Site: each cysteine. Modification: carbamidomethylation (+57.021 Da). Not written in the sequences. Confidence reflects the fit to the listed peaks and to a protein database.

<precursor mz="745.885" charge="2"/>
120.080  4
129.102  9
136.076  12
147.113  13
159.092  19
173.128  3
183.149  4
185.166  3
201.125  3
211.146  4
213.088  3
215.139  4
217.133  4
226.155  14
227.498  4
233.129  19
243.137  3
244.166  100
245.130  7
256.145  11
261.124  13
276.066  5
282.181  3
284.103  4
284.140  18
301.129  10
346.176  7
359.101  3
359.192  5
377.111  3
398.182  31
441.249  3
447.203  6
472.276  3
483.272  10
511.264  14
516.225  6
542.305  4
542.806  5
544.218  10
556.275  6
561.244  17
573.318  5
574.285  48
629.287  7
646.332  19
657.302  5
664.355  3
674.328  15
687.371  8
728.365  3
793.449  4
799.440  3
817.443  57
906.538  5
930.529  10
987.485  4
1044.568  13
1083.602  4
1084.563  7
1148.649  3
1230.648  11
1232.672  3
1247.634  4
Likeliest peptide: YPWNIPFTLDPK, 99%
Calculated mass: 1489.7606 Da; Bonds covered: 10 of 11; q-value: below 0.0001; Protein match: Gasdermin C (GSDMC, Q2KJ26); Location: 419-430
Peak labels: 244.166 -> y(2), 817.443 -> y(7), 574.285 -> int PFTLD, 398.182 -> int PWN, 233.129 -> a(2), 159.092 -> imm W, 646.332 -> a(5), 284.140 -> int PW, 561.244 -> b(4), 674.328 -> b(5), 511.264 -> int PWNI, 226.155 -> y(2)-H2O, 1044.568 -> y(9), 147.113 -> y(1), 261.124 -> b(2), 136.076 -> imm Y, 1230.648 -> y(10), 256.145 -> int PW-CO, 301.129 -> int WN, 544.218 -> b(4)-NH3, 930.529 -> y(8), 129.102 -> y(1)-H2O, 245.130 -> int PF, 346.176 -> int PFT, 447.203 -> b(3), 657.302 -> b(5)-NH3, 573.318 -> y(5), 359.192 -> y(3), 217.133 -> int PF-CO, 183.149 -> int IP-CO, 215.139 -> int TL, 211.146 -> int IP, 120.080 -> imm F, 472.276 -> y(4), 799.440 -> y(7)-H2O, 213.088 -> int DP, 664.355 -> y(11)^2

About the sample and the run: Source species: Bos taurus. Recorded for this sample: strain: Holstein; material: rumen epithelium. Digestion of the proteins employed trypsin. The fragmentation method was HCD, and the measurements were made on Q Exactive HF.